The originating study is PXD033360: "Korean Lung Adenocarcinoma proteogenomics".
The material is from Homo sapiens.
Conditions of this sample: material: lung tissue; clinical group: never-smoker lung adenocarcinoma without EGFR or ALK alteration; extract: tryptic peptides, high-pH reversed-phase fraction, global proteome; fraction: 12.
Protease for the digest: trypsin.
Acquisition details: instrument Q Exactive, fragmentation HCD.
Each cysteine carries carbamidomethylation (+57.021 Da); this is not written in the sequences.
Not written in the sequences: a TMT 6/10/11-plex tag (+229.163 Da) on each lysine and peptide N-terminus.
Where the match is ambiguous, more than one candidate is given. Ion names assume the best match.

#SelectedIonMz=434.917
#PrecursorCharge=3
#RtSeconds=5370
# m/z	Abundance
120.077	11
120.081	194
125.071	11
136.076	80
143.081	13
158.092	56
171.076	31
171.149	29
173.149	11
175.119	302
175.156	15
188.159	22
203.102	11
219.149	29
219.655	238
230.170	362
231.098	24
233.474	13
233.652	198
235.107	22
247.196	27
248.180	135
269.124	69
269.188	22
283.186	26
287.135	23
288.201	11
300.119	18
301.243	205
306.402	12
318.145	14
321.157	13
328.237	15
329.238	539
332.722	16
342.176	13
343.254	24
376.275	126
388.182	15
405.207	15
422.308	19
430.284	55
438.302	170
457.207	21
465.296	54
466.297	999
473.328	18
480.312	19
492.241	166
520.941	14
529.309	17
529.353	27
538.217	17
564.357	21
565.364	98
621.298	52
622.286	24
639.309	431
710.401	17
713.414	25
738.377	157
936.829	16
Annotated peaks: 175.119 = y_1 +R; 405.207 = y_3 +TE; 492.241 = y_4 +S; 639.309 = y_5 +F; 738.377 = y_6 +V; 329.238 = b_1 +V; 466.297 = b_2 +H; 233.652 = b_2++; 565.364 = b_3 +V; 283.186 = b_3++; 332.722 = b_4++ +V; 158.092 = y_1-NH3; 287.135 = y_2-NH3; 388.182 = y_3-NH3; 621.298 = y_5-H2O; 622.286 = y_5-NH3; 301.243 = a_1; 438.302 = a_2; 203.102 = int. TE-CO; 231.098 = int. TE; 235.107 = int. FS; 120.081 = imm F; 230.170 = whole tag
Match: VHVVFSTER
Confidence in the match: near certain, 99%
Formula: C56[13C]4H96N15[15N]O16
Share of listed intensity explained: 75%
Backbone bonds with an ion: 7 of 8
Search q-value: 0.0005
Protein's organism: Homo sapiens
Residues the ladder does not order: T7-E8